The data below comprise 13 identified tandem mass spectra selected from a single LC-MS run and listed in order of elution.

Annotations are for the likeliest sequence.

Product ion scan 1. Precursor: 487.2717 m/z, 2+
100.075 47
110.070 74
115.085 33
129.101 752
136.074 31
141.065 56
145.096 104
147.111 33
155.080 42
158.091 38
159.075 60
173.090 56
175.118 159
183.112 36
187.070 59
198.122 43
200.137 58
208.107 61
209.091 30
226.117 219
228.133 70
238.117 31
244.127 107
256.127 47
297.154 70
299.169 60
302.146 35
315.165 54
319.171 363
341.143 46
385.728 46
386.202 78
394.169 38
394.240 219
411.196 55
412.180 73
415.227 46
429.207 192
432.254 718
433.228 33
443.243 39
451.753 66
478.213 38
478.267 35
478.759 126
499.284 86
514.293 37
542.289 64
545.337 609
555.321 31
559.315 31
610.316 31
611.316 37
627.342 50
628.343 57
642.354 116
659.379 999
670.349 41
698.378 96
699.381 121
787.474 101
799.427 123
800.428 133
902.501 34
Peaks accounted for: 175.118 is y1 | 319.171 is y3 | 432.254 is y4 | 545.337 is y5 | 659.379 is y6 | 787.474 is y7 | 394.240 is y7^2+ | 902.501 is y8 | 451.753 is y8^2+ | 187.070 is b2 | 315.165 is b3 | 429.207 is b4 | 542.289 is b5 | 799.427 is b8 | 158.091 is y1-17 | 302.146 is y3-17 | 415.227 is y4-17 | 642.354 is y6-17 | 385.728 is y7-17^2+ | 443.243 is y8-17^2+ | 297.154 is b3-18 | 411.196 is b4-18 | 412.180 is b4-17 | 159.075 is a2 | 514.293 is a5 | 478.267 is p-18^2+ | 478.759 is p-17^2+ | 200.137 is int NI-28 | 228.133 is int NI | 244.127 is int DK
Ranked matches:
1) ADKNIIGSR: 99%
Monoisotopic mass: 972.5352 Da; Mass error: -6.6 ppm; Intensity explained: 64%; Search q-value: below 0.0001; Source protein: Galactokinase (Fjoh_1114, A5FKX0)

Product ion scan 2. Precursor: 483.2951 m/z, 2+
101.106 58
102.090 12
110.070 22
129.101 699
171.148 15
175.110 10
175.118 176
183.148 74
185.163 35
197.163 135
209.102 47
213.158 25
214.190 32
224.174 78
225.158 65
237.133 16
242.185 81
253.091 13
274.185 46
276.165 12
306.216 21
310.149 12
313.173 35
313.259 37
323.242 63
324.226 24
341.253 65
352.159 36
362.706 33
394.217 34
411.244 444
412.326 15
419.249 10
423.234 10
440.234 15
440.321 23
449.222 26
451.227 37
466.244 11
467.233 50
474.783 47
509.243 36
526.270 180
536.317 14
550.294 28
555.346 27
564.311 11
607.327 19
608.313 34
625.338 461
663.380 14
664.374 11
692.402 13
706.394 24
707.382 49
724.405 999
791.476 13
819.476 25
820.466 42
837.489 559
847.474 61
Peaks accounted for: 175.118 is y1 | 274.185 is y2 | 411.244 is y3 | 526.270 is y4 | 625.338 is y5 | 313.173 is y5^2+ | 724.405 is y6 | 362.706 is y6^2+ | 837.489 is y7 | 419.249 is y7^2+ | 242.185 is b2 | 341.253 is b3 | 440.321 is b4 | 555.346 is b5 | 692.402 is b6 | 791.476 is b7 | 394.217 is y3-17 | 509.243 is y4-17 | 607.327 is y5-18 | 608.313 is y5-17 | 706.394 is y6-18 | 707.382 is y6-17 | 819.476 is y7-18 | 820.466 is y7-17 | 224.174 is b2-18 | 225.158 is b2-17 | 323.242 is b3-18 | 324.226 is b3-17 | 101.106 is a1 | 214.190 is a2 | 313.259 is a3 | 412.326 is a4 | 474.783 is p-17^2+ | 185.163 is int LV-28 | 213.158 is int LV | 237.133 is int HV | 253.091 is int DH | 352.159 is int VDH | 451.227 is int VVDH | 110.070 is imm(H)
Ranked matches:
1) KLVVDHVR: 99%
Monoisotopic mass: 964.5818 Da; Mass error: -6.4 ppm; Intensity explained: 76%; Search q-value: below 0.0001; Source protein: non-specific serine/threonine protein kinase (Fjoh_4008, A5FCQ4)

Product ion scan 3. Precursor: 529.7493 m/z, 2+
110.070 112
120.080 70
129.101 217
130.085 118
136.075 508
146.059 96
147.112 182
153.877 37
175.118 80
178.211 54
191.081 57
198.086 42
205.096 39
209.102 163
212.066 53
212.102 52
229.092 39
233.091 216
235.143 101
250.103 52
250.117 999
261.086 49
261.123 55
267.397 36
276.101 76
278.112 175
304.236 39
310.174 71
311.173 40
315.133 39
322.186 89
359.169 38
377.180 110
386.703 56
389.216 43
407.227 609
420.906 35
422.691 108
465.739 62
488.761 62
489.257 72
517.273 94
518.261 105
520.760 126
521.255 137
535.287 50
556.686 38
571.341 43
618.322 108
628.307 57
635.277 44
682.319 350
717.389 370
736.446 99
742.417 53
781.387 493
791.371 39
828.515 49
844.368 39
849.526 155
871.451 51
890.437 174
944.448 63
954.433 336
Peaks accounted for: 147.112 is y1 | 310.174 is y2 | 407.227 is y3 | 535.287 is y4 | 682.319 is y5 | 781.387 is y6 | 944.448 is y7 | 278.112 is b2 | 377.180 is b3 | 129.101 is y1-18 | 130.085 is y1-17 | 389.216 is y3-18 | 517.273 is y4-18 | 518.261 is y4-17 | 618.322 is y5-64 | 717.389 is y6-64 | 261.086 is b2-17 | 359.169 is b3-18 | 250.117 is a2 | 261.123 is int PY | 276.101 is int M[Oxidation]Q | 136.075 is imm(Y)
Ranked matches:
1) NYVM[Oxidation]QPYK: 99%
Monoisotopic mass: 1057.4903 Da; Mass error: -5.9 ppm; Intensity explained: 59%; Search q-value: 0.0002; Source protein: Peptide chain release factor 2 (Fjoh_2553, A5FGT8)

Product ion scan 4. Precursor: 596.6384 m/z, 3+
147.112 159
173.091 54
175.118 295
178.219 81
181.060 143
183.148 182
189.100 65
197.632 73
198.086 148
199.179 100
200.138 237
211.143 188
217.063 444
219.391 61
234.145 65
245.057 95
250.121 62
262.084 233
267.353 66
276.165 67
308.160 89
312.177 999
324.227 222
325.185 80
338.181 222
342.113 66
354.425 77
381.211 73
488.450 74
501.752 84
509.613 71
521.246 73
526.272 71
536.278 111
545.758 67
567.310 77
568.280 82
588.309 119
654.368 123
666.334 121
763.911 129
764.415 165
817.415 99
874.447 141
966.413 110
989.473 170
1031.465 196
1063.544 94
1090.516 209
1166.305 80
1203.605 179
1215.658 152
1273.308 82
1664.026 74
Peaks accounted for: 175.118 is y1 | 312.177 is y2 | 526.272 is y4 | 654.368 is y5 | 817.415 is y6 | 874.447 is y7 | 989.473 is y8 | 1090.516 is y9 | 545.758 is y9^2+ | 1203.605 is y10 | 763.911 is y13^2+ | 509.613 is y13^3+ | 262.084 is b2 | 198.086 is b2-64 | 245.057 is b2-17 | 342.113 is b3-17 | 568.280 is b5-17 | 324.227 is int PLL | 325.185 is int NPL | 764.415 is y13^2+ isotope
Ranked matches:
1) M[Oxidation]NPLLLTDGYKVDHR: 99%
Monoisotopic mass: 1786.9036 Da; Mass error: -5.7 ppm; Intensity explained: 48%; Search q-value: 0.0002; Source protein: Nicotinamide phosphoribosyltransferase (Fjoh_0745, A5FLZ1)

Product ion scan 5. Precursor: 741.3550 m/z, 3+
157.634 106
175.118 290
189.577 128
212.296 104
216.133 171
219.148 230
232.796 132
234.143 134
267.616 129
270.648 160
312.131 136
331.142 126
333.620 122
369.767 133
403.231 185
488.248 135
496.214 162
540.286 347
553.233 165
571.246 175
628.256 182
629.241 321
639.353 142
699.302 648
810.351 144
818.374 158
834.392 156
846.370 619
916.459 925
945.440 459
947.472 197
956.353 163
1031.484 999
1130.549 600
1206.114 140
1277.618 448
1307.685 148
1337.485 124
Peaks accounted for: 175.118 is y1 | 403.231 is y3 | 540.286 is y4 | 270.648 is y4^2+ | 639.353 is y5 | 916.459 is y8 | 1031.484 is y9 | 1130.549 is y10 | 1277.618 is y11 | 312.131 is b3 | 571.246 is b6 | 699.302 is b7 | 846.370 is b8 | 945.440 is b9 | 496.214 is b5-18 | 553.233 is b6-18 | 818.374 is a8
Ranked matches:
1) SSHTTGQFVFVDGGYVHLDR: 99%
Monoisotopic mass: 2221.0552 Da; Mass error: -5.4 ppm; Intensity explained: 67%; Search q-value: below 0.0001; Source protein: Short-chain dehydrogenase/reductase SDR (Fjoh_4118, A5FCD6)

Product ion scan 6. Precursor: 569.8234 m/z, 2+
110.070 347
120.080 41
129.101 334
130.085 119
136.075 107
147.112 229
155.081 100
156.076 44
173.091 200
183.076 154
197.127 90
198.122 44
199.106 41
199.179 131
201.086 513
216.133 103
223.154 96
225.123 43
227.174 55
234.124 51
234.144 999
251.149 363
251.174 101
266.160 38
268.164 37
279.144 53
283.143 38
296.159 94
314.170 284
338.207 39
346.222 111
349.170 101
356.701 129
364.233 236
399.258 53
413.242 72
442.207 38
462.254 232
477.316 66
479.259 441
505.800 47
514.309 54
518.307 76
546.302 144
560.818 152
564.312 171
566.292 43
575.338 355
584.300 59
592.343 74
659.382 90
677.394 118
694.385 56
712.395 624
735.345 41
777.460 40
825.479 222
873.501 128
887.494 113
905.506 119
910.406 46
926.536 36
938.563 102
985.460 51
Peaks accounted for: 147.112 is y1 | 234.144 is y2 | 349.170 is y3 | 462.254 is y4 | 575.338 is y5 | 712.395 is y6 | 356.701 is y6^2+ | 825.479 is y7 | 413.242 is y7^2+ | 938.563 is y8 | 201.086 is b2 | 314.170 is b3 | 564.312 is b5 | 677.394 is b6 | 905.506 is b8 | 129.101 is y1-18 | 130.085 is y1-17 | 216.133 is y2-18 | 694.385 is y6-18 | 183.076 is b2-18 | 296.159 is b3-18 | 546.302 is b5-18 | 659.382 is b6-18 | 887.494 is b8-18 | 173.091 is a2 | 560.818 is p-18^2+ | 199.179 is int LI-28 | 223.154 is int IH-28 | 227.174 is int LI | 251.149 is int IH | 364.233 is int LIH | 477.316 is int LIHL | 479.259 is int HLLD | 110.070 is imm(H)
Ranked matches:
1) EALIHLLDSK: 99%
Monoisotopic mass: 1137.6394 Da; Mass error: -6.3 ppm; Intensity explained: 81%; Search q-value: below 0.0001; Source protein: DUF2520 domain-containing protein (Fjoh_2952, A5FFP1)

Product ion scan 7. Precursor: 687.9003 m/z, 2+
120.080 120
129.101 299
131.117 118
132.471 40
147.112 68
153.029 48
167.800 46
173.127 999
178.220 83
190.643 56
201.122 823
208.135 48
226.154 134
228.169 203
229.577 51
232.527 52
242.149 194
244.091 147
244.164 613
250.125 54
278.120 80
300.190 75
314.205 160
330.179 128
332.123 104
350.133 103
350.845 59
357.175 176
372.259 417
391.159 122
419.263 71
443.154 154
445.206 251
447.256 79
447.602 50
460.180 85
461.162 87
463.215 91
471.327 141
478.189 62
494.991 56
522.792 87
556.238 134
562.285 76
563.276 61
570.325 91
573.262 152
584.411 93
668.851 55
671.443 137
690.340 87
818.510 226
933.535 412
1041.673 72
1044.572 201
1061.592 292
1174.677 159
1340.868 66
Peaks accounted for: 147.112 is y1 | 244.164 is y2 | 372.259 is y3 | 471.327 is y4 | 584.411 is y5 | 671.443 is y6 | 818.510 is y7 | 933.535 is y8 | 1061.592 is y9 | 1174.677 is y10 | 201.122 is b2 | 314.205 is b3 | 129.101 is y1-18 | 226.154 is y2-18 | 1044.572 is y9-17 | 522.792 is y9-17^2+ | 173.127 is a2 | 228.169 is int VK | 242.149 is int IQ | 244.091 is int QD | 300.190 is int SIV | 332.123 is int DFS-18 | 350.133 is int DFS | 357.175 is int IQD | 391.159 is int QDF | 447.256 is int FSIV | 463.215 is int DFSI | 478.189 is int QDFS | 120.080 is imm(F)
Ranked matches:
1) SLIQDFSIVKPK: 99%
Monoisotopic mass: 1373.7919 Da; Mass error: -4.2 ppm; Intensity explained: 74%; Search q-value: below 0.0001; Source protein: 4-hydroxythreonine-4-phosphate dehydrogenase (Fjoh_0649, A5FM92)

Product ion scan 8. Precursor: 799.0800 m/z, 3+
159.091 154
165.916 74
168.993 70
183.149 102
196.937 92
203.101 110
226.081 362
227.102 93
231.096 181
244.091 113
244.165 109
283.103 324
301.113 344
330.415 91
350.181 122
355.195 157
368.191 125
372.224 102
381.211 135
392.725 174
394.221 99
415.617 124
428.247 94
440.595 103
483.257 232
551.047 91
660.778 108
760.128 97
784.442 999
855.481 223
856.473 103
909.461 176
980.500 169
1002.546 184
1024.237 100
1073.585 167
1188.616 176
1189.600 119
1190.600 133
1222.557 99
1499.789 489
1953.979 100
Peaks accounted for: 784.442 is y6 | 392.725 is y6^2+ | 855.481 is y7 | 428.247 is y7^2+ | 1002.546 is y8 | 1073.585 is y9 | 1188.616 is y10 | 1499.789 is y13 | 244.091 is b2 | 301.113 is b3 | 394.221 is y3-17 | 226.081 is b2-18 | 283.103 is b3-18 | 1190.600 is b11-17 | 227.102 is int PE | 355.195 is int PEK | 483.257 is int PEKQ
Ranked matches:
1) ENGIPEKQPTIDAFAPLYHVR: 90%
Monoisotopic mass: 2394.2332 Da; Mass error: -6.3 ppm; Intensity explained: 60%; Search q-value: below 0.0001; Source protein: Peptidase family S9-like protein (Fjoh_2198, A5FHT5)

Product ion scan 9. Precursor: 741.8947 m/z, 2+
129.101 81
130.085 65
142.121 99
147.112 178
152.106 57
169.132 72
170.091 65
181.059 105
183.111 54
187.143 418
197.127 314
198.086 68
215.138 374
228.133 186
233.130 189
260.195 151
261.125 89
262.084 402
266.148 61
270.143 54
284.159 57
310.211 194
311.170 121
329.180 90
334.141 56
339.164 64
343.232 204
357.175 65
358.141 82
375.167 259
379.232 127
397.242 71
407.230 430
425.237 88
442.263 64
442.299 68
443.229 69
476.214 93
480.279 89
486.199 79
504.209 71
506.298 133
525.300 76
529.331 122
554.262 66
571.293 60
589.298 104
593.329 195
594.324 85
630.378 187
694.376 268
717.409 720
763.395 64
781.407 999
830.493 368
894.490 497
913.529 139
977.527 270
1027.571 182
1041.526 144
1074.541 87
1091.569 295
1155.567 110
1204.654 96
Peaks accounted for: 147.112 is y1 | 260.195 is y2 | 407.230 is y3 | 506.298 is y4 | 593.329 is y5 | 694.376 is y6 | 781.407 is y7 | 894.490 is y8 | 1041.526 is y9 | 1155.567 is y10 | 215.138 is b2 | 442.263 is b4 | 589.298 is b5 | 129.101 is y1-18 | 130.085 is y1-17 | 343.232 is y3-64 | 442.299 is y4-64 | 529.331 is y5-64 | 630.378 is y6-64 | 717.409 is y7-64 | 763.395 is y7-18 | 830.493 is y8-64 | 977.527 is y9-64 | 1091.569 is y10-64 | 1204.654 is y11-64 | 197.127 is b2-18 | 310.211 is b3-18 | 425.237 is b4-17 | 525.300 is b5-64 | 571.293 is b5-18 | 187.143 is a2 | 228.133 is int LN | 233.130 is int M[Oxidation]I-28 | 261.125 is int M[Oxidation]I | 262.084 is int NM[Oxidation] | 311.170 is int TLN-18 | 329.180 is int TLN | 334.141 is int SVM[Oxidation] | 375.167 is int LNM[Oxidation] | 476.214 is int TLNM[Oxidation]
Ranked matches:
1) LTLNM[Oxidation]ISTSVM[Oxidation]IK: 99%
Monoisotopic mass: 1481.7833 Da; Mass error: -5.7 ppm; Intensity explained: 82%; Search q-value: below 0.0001; Source protein: N-acetylmuramic acid 6-phosphate etherase (murQ, A5FAF8)

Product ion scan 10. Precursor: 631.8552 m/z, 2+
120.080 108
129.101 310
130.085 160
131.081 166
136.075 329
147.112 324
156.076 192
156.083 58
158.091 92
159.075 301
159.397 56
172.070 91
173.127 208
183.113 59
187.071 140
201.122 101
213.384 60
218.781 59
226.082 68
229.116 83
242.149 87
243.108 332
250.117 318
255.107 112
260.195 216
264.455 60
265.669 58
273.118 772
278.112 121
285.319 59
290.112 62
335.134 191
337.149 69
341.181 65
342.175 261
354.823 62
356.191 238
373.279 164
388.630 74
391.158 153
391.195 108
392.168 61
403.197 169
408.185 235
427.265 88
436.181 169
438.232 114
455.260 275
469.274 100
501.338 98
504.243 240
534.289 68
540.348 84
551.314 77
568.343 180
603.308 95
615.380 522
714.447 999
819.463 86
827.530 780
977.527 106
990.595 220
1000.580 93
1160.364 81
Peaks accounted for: 147.112 is y1 | 260.195 is y2 | 373.279 is y3 | 501.338 is y4 | 615.380 is y5 | 714.447 is y6 | 827.530 is y7 | 990.595 is y8 | 159.075 is b2 | 273.118 is b3 | 436.181 is b4 | 129.101 is y1-18 | 130.085 is y1-17 | 255.107 is b3-18 | 131.081 is a2 | 408.185 is a4 | 172.070 is int GN | 242.149 is int QL | 243.108 is int NQ | 250.117 is int NY-28 | 278.112 is int NY | 335.134 is int GNY | 342.175 is int VNQ | 356.191 is int NQL | 391.195 is int NYL | 455.260 is int LVNQ | 469.274 is int NQLL | 136.075 is imm(Y)
Ranked matches:
1) TGNYLVNQLLK: 99%
Monoisotopic mass: 1261.7030 Da; Mass error: -5.7 ppm; Intensity explained: 70%; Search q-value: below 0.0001; Source protein: NADH-flavin reductase-like protein (Fjoh_0815, A5FLR7)

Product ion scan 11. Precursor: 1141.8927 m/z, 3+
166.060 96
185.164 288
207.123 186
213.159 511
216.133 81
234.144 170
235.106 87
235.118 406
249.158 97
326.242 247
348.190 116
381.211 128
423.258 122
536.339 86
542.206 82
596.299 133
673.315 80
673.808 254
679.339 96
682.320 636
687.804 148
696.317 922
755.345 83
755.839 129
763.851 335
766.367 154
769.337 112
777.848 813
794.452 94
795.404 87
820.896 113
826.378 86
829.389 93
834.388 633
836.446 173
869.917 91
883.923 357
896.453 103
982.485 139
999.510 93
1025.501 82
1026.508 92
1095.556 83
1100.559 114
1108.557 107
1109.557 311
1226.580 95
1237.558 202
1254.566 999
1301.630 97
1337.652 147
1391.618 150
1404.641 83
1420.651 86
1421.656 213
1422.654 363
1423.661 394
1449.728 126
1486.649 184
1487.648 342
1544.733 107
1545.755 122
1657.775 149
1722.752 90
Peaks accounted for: 423.258 is y3 | 536.339 is y4 | 836.446 is y7 | 999.510 is y8 | 1100.559 is y9 | 1301.630 is y11 | 795.404 is b7 | 896.453 is b8 | 1025.501 is b9 | 1254.566 is b11 | 1391.618 is b12 | 696.317 is b12^2+ | 777.848 is b13^2+ | 834.388 is b14^2+ | 883.923 is b15^2+ | 1026.508 is b18^2+ | 381.211 is y6-18^2+ | 982.485 is y8-17 | 687.804 is b12-17^2+ | 769.337 is b13-17^2+ | 1226.580 is a11 | 185.164 is int LV-28 | 213.159 is int LV | 326.242 is int LVI
Ranked matches:
1) RYVGGYVTEDNHYLVITAANSTYGNELYIK: 99%
Monoisotopic mass: 3422.6783 Da; Mass error: -6.4 ppm; Intensity explained: 49%; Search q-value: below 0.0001; Source protein: prolyl oligopeptidase (Fjoh_1313, A5FKD2)

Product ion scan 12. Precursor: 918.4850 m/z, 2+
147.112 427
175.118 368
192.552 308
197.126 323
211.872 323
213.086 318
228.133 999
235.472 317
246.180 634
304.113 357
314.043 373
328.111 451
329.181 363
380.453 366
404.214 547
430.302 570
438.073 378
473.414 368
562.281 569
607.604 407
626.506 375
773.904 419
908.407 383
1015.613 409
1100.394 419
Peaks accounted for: 147.112 is y1 | 246.180 is y2 | 430.302 is y4 | 1015.613 is y11 | 228.133 is b2 | 329.181 is b3
Ranked matches:
1) LNTESEFSGTGIGLAIVK: 90%
Monoisotopic mass: 1834.9676 Da; Mass error: -6.6 ppm; Intensity explained: 32%; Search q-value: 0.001; Source protein: histidine kinase (Fjoh_3360, A5FEJ6)

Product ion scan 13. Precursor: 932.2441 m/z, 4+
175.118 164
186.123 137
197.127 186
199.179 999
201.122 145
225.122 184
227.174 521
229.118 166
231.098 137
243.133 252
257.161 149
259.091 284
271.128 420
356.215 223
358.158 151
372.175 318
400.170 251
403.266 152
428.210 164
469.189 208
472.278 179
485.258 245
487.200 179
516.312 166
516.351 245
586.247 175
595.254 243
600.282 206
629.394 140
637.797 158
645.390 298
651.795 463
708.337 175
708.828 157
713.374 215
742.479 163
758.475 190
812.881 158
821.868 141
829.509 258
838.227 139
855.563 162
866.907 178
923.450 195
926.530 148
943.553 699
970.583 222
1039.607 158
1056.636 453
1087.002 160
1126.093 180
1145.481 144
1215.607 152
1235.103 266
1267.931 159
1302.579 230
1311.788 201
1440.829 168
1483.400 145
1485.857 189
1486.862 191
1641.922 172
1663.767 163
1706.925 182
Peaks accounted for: 403.266 is y4 | 516.351 is y5 | 645.390 is y6 | 758.475 is y7 | 829.509 is y8 | 943.553 is y9 | 472.278 is y9^2+ | 1056.636 is y10 | 1311.788 is y13 | 1485.857 is y15 | 1039.607 is y21^2+ | 227.174 is b2 | 356.215 is b3 | 485.258 is b4 | 713.374 is b6 | 926.530 is y9-17 | 1235.103 is b23-17^2+ | 199.179 is a2 | 257.161 is int AGK | 358.158 is int ELD | 372.175 is int IEE | 428.210 is int NALE | 487.200 is int EELD | 1486.862 is y15 isotope
Ranked matches:
1) LIEELDIPVMHDDQHGTAIISSAALINALELAGKK: 90%
Monoisotopic mass: 3724.9710 Da; Mass error: -6.3 ppm; Intensity explained: 47%; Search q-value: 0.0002; Source protein: Malate dehydrogenase (Oxaloacetate-decarboxylating) (NADP(+))., Phosphate acetyltransferase (Fjoh_1651, A5FJD9)

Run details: The sample originates from Flavobacterium johnsoniae UW101. Sample conditions: strain: UW101; material: soluble fraction; extract: SDS-PAGE gel bands, trypsin digest. The peptides result from digestion with trypsin. Tandem mass spectra were obtained on Orbitrap Fusion Lumos.